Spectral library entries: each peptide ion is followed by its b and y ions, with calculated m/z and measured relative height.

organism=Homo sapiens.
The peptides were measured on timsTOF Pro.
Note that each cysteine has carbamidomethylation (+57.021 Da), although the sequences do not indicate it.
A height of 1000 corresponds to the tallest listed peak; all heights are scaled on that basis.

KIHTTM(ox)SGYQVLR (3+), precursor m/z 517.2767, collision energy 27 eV
* 242.186[214] [b2]
* 288.203[437] [y2]
* 364.692[274] [b6++]
* 379.245[179] [b3]
* 387.271[1000] [y3]
* 408.208[160] [b7++]
* 436.718[283] [b8++]
* 480.293[63] [b4]
* 485.245[176] [y8++]
* 515.330[660] [y4]
* 518.250[431] [b9++]
* 535.769[245] [y9++]
* 581.341[164] [b5]
* 582.279[261] [b10++]
* 631.814[195] [b11++]
* 654.822[85] [y11++]
* 678.393[327] [y5]
* 688.356[72] [b12++]
* 711.364[198] [y12++]
* 728.376[145] [b6]
* 735.415[248] [y6]
* 815.408[195] [b7]
* 822.447[173] [y7]
* 872.429[164] [b8]
* 1035.493[31] [b9]

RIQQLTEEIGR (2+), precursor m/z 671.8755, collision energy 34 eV
* 345.224[773] [y3]
* 474.267[1000] [y4]
* 526.310[409] [b4]
* 603.310[466] [y5]
* 639.394[682] [b5]
* 704.357[455] [y6]
* 740.441[511] [b6]
* 817.441[125] [y7]
* 869.484[648] [b7]
* 945.500[125] [y8]
* 998.527[307] [b8]
* 1073.559[830] [y9]
* 1111.611[580] [b9]
* 1186.643[352] [y10]

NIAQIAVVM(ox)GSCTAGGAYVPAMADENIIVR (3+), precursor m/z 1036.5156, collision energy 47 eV
* 228.134[556] [b2]
* 274.187[871] [y2]
* 387.271[231] [y3]
* 427.230[102] [b4]
* 500.355[463] [y4]
* 540.314[778] [b5]
* 611.351[750] [b6]
* 614.398[250] [y5]
* 614.821[472] [y11++]
* 664.356[1000] [y12++]
* 710.420[472] [b7]
* 743.441[629] [y6]
* 809.488[343] [b8]
* 838.427[389] [y16++]
* 858.468[93] [y7]
* 929.505[611] [y8]
* 956.523[333] [b9]
* 1004.485[204] [y19++]
* 1013.545[111] [b10]
* 1060.546[546] [y9]
* 1131.583[407] [y10]
* 1150.029[528] [y22++]
* 1228.635[500] [y11]
* 1327.704[213] [y12]
* 1489.714[389] [b15]
* 1490.767[315] [y13]
* 1618.826[93] [y15]

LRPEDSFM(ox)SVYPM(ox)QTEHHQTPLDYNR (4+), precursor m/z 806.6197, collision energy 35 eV
* 270.192[168] [b2]
* 340.672[171] [y5++]
* 389.198[187] [y6++]
* 423.211[113] [b7++]
* 439.722[102] [y7++]
* 452.225[435] [y3]
* 496.288[132] [b4]
* 496.729[623] [b8++]
* 503.751[193] [y8++]
* 540.245[468] [b9++]
* 567.252[102] [y4]
* 572.281[196] [y9++]
* 589.779[292] [b10++]
* 611.315[218] [b5]
* 640.810[193] [y10++]
* 671.311[168] [b11++]
* 680.336[162] [y5]
* 698.347[185] [b6]
* 705.331[212] [y11++]
* 755.855[174] [y12++]
* 777.389[149] [y6]
* 819.885[30] [y13++]
* 845.415[298] [b7]
* 878.437[116] [y7]
* 893.402[154] [y14++]
* 941.929[1000] [y15++]
* 992.451[99] [b8]
* 1006.495[215] [y8]
* 1023.460[766] [y16++]
* 1072.995[124] [y17++]
* 1079.483[240] [b9]
* 1116.511[275] [y18++]
* 1143.554[66] [y9]
* 1178.551[135] [b10]
* 1190.028[105] [y19++]
* 1280.613[102] [y10]
* 1341.614[143] [b11]

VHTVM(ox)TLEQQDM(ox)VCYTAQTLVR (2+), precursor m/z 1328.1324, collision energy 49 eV
* 338.182[441] [b3]
* 387.271[412] [y3]
* 437.251[255] [b4]
* 584.286[1000] [b5]
* 616.378[490] [y5]
* 685.334[98] [b6]
* 687.415[235] [y6]
* 788.462[853] [y7]
* 798.418[98] [b7]
* 927.460[98] [b8]
* 951.526[451] [y8]
* 1055.519[196] [b9]
* 1298.604[412] [b11]

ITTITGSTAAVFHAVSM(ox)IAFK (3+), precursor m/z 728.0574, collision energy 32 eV
* 215.139[321] [b2]
* 294.181[243] [y2]
* 316.187[385] [b3]
* 365.218[229] [y3]
* 478.302[179] [y4]
* 510.271[431] [y9++]
* 530.318[101] [b5]
* 583.805[307] [y10++]
* 587.340[225] [b6]
* 625.338[303] [y5]
* 633.339[321] [y11++]
* 704.376[293] [y13++]
* 712.370[202] [y6]
* 754.900[280] [y14++]
* 779.417[390] [b16++]
* 798.416[307] [y15++]
* 811.438[106] [y7]
* 826.927[679] [y16++]
* 846.457[339] [b9]
* 877.451[1000] [y17++]
* 882.475[101] [y8]
* 933.993[445] [y18++]
* 984.517[239] [y19++]
* 1019.534[449] [y9]
* 1035.040[289] [y20++]
* 1166.603[349] [y10]
* 1265.671[50] [y11]
* 1336.708[110] [y12]

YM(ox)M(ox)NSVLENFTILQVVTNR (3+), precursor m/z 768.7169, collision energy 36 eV
* 390.210[325] [y3]
* 415.248[503] [y7++]
* 458.141[433] [b3]
* 489.278[548] [y4]
* 572.184[529] [b4]
* 588.346[1000] [y5]
* 659.216[325] [b5]
* 716.405[720] [y6]
* 717.391[420] [y12++]
* 758.285[644] [b6]
* 829.489[745] [y7]
* 871.369[388] [b7]
* 942.573[357] [y8]
* 1000.411[401] [b8]
* 1043.621[376] [y9]
* 1114.454[89] [b9]
* 1261.523[191] [b10]
* 1304.732[153] [y11]
* 1362.570[64] [b11]
* 1475.655[64] [b12]

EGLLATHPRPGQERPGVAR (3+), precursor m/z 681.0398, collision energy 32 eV
* 300.155[660] [b3]
* 328.204[227] [y6++]
* 413.239[1000] [b4]
* 499.299[897] [y5]
* 585.324[495] [b6]
* 660.368[990] [y12++]
* 722.383[289] [b7]
* 728.898[587] [y13++]
* 771.910[845] [b14++]
* 779.422[1000] [y14++]
* 784.442[103] [y7]
* 814.940[938] [y15++]
* 871.482[835] [y16++]
* 934.000[608] [b18++]

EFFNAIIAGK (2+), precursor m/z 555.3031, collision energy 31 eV
* 275.171[306] [y3]
* 277.118[292] [b2]
* 388.255[1000] [y4]
* 424.187[197] [b3]
* 501.340[510] [y5]
* 538.230[299] [b4]
* 572.377[333] [y6]
* 686.420[320] [y7]
* 722.351[259] [b6]
* 833.488[585] [y8]

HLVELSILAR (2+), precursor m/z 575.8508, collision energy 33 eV
* 246.156[667] [y2]
* 251.150[901] [b2]
* 350.219[704] [b3]
* 359.240[531] [y3]
* 479.261[852] [b4]
* 559.356[1000] [y5]
* 592.345[296] [b5]
* 672.440[617] [y6]
* 679.377[580] [b6]
* 801.483[407] [y7]
* 900.551[469] [y8]
* 1013.635[691] [y9]

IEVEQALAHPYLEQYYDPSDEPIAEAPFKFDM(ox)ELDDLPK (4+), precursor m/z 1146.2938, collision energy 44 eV
* 243.134[769] [b2]
* 244.166[852] [y2]
* 357.250[509] [y3]
* 471.245[593] [b4]
* 472.277[454] [y4]
* 599.304[444] [b5]
* 626.322[546] [b11++]
* 670.341[417] [b6]
* 682.864[481] [b12++]
* 683.832[463] [y11++]
* 700.388[389] [y6]
* 747.385[574] [b13++]
* 783.425[528] [b7]
* 811.415[731] [b14++]
* 841.411[907] [y14++]
* 854.462[537] [b8]
* 892.946[463] [b15++]
* 905.932[500] [y15++]
* 974.478[944] [b16++]
* 976.466[93] [y8]
* 991.521[435] [b9]
* 997.993[472] [y17++]
* 1031.991[1000] [b17++]
* 1046.519[361] [y18++]
* 1091.493[463] [y9]
* 1111.040[417] [y19++]
* 1168.554[398] [y20++]
* 1181.547[93] [b20++]
* 1212.070[444] [y21++]
* 1246.069[574] [b21++]
* 1260.596[657] [y22++]
* 1318.110[621] [y23++]
* 1366.656[407] [y11]
* 1399.641[426] [y24++]
* 1481.173[120] [y25++]
* 1493.763[593] [b13]
* 1545.202[111] [y26++]
* 1608.756[370] [b28++]
* 1609.724[231] [y27++]
* 1621.822[93] [b14]